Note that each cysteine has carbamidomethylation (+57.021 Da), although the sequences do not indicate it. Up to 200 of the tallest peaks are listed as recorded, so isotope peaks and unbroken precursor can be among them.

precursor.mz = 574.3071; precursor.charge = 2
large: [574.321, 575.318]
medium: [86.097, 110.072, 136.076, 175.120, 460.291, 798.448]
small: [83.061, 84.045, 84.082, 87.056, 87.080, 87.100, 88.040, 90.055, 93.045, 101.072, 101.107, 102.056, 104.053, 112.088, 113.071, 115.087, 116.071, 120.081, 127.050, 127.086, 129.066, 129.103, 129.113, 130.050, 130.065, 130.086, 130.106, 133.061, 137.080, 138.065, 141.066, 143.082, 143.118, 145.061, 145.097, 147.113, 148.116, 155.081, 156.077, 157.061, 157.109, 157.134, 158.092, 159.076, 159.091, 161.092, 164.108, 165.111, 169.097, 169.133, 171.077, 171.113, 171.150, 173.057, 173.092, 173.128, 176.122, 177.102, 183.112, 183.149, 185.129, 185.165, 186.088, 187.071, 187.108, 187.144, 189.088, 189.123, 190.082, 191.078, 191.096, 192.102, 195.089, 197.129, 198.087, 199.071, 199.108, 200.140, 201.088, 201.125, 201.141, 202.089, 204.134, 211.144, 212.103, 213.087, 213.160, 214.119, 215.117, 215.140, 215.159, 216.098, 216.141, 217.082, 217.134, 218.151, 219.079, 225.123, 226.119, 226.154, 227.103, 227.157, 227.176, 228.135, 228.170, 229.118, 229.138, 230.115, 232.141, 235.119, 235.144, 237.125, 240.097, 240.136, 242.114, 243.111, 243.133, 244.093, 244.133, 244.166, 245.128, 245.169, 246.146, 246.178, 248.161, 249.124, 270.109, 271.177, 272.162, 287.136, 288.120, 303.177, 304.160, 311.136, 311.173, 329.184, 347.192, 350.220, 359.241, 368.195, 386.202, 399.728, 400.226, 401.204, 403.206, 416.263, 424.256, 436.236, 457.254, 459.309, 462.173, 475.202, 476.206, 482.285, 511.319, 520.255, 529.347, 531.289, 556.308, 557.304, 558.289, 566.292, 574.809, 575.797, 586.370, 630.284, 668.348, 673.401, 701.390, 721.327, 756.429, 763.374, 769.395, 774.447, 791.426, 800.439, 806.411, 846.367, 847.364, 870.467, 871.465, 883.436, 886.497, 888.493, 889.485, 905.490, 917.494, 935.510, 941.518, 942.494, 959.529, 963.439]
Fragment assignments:
175.120,y(1)+ +R
232.141,y(2)+ +G
303.177,y(3)+ +A
416.263,y(4)+ +L
529.347,y(5)+ +L
586.370,y(6)+ +G
673.401,y(7)+ +S
774.447,y(8)+ +T
888.493,y(9)+ +N
959.529,y(10)+ +A
189.088,b(2)+ +ST
157.109,y(1)-H2O+
158.092,y(1)-NH3+
215.117,y(2)-NH3+
871.465,y(9)-NH3+
436.236,y(9)-NH3++
941.518,y(10)-H2O+
171.077,b(2)-H2O+
242.114,b(3)-H2O+
161.092,a(2)+
287.136,TAN internal
86.097,imm(L/I)
87.056,imm(N)
112.088,imm(R-NH3)
129.113,imm(R)
87.100,imm(L/I) 13C
176.122,y(1)+ 13C
Call: STANTSGLLAGR, 99%
Mods: none
Formula: C46H82N16O18
Monoisotopic mass: 1146.5993 Da
Precursor mass error: +0.3 ppm
Cleavages seen: 10 of 11
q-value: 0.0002
Protein's organism: Streptomyces rimosus
Stretches of unproven order: S1-T2

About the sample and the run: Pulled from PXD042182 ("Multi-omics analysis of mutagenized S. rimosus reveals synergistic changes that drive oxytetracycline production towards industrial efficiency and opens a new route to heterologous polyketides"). Organism of origin: Streptomyces rimosus subsp. rimosus. Sample details: material: cells. Cleavage enzyme: trypsin. Mass spectrometer used: Q Exactive HF. Where isotope peaks gave a fragment's charge, it was converted to its singly charged m/z.